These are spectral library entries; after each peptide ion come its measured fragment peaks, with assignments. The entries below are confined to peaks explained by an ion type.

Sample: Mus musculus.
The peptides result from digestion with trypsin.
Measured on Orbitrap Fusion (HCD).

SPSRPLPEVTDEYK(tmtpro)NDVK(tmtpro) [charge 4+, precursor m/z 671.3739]
136.076 16 = imm Y
305.216 31 = tag ion
428.227 10 = b4
451.322 100 = y1
550.390 25 = y2
606.385 15 = y5 2+
610.371 9 = a6
638.365 17 = b6
665.420 11 = y3
779.460 16 = y4
809.952 10 = y8 2+
825.445 10 = internal YK(tmtpro)ND
836.461 10 = a8
864.460 46 = b8
963.529 8 = b9
Estimated probability: 0.99